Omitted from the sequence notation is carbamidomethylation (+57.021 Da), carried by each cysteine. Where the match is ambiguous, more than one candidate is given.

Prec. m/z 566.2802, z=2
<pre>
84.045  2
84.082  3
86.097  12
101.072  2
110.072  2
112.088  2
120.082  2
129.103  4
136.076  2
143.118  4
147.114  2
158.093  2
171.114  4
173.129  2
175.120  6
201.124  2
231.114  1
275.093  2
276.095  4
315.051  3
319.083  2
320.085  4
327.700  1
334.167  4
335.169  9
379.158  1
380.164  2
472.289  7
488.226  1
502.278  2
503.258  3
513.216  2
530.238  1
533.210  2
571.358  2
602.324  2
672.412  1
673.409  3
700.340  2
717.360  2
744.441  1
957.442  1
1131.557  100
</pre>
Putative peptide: [Gln->pyro-Glu]-QFRDVAQER
Assignment confidence: 0.90
Other candidates: n/a
Chemical formula: C48H74N16O16; Error: -0.9 ppm; Explained intensity: 60%
What each peak is: 84.045 = a1; 101.072 = Imm-Q; 112.088 = Imm-R-NH3; 120.082 = Imm-F; 158.093 = y1-NH3; 175.120 = y1; 231.114 = a2; 503.258 = y4; 513.216 = b4-NH3; 530.238 = b4; 602.324 = y5; 700.340 = b6; 717.360 = y6; 957.442 = b8; 1131.557 = prec

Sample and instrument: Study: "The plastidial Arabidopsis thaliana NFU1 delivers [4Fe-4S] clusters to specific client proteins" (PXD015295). The sample material stems from Arabidopsis thaliana. Digestion: trypsin. Note that the instrument was Q Exactive. Note that fragments of known charge are reported as if singly charged.